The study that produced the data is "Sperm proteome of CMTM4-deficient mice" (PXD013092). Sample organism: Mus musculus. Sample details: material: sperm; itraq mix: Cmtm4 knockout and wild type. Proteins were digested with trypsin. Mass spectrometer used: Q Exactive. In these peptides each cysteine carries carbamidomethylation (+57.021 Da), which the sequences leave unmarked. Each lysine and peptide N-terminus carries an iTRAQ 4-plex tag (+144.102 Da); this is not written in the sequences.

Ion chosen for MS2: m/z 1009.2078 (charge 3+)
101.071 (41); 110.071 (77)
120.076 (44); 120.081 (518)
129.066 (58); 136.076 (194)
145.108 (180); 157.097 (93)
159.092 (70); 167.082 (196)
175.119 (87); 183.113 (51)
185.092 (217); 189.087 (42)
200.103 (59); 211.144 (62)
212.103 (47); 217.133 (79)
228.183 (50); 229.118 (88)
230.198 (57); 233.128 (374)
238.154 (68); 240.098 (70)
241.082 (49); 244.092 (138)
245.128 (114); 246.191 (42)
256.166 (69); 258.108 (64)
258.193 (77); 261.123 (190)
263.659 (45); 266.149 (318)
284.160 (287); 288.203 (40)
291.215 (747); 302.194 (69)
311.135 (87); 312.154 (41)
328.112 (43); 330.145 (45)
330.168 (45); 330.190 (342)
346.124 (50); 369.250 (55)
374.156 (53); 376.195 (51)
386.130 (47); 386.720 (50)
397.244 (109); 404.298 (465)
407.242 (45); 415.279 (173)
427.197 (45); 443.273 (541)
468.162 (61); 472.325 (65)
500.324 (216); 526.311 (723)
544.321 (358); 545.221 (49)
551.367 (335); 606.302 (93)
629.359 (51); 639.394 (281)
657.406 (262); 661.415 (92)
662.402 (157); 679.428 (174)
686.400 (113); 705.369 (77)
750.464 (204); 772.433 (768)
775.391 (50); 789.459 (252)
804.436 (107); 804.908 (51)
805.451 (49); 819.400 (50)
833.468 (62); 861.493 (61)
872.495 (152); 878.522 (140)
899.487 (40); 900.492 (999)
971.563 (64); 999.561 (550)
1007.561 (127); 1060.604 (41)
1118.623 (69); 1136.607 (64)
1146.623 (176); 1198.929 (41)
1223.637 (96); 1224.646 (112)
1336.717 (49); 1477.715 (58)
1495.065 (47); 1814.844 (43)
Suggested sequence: GQLTIDQVFPYPSVLSEEQAQFLK, probability 0.99
Precursor mass error: -1.2 ppm
Bond coverage: 18 of 23
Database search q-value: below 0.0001
Neutral mass: 3024.602 Da
Residues the ladder does not order: G1-Q2, P10-V14
Assigned peaks:
101.071 imm(Q)
120.081 imm(F)
136.076 imm(Y)
145.108 intact tag
157.097 internal-PS-CO
167.082 internal-PS-H2O
185.092 internal-PS
200.103 internal-QA
217.133 internal-FP-CO
229.118 internal-ID
233.128 internal-PY-CO
240.098 internal-EQ-H2O
244.092 internal-DQ
245.128 internal-FP
258.108 internal-EQ
261.123 internal-PY
266.149 internal-PSV-H2O
284.160 internal-PSV
291.215 y1
302.194 a2
312.154 internal-TID-H2O
328.112 internal-SEE-H2O
330.168 internal-TID
330.190 b2
346.124 internal-SEE
397.244 internal-PSVL
404.298 y2
415.279 a3
443.273 b3
526.311 b4-H2O
544.321 b4
551.367 y3
639.394 b5-H2O
657.406 b5
661.415 y4-H2O
662.402 y4-NH3
679.428 y4
750.464 y5
772.433 b6
861.493 y6-NH3
872.495 a7
878.522 y6
899.487 y22³⁺
900.492 b7
971.563 a8
999.561 b8
1007.561 y7
1136.607 y8
1146.623 b9
1223.637 y9
1224.646 y9 iso1
1336.717 y10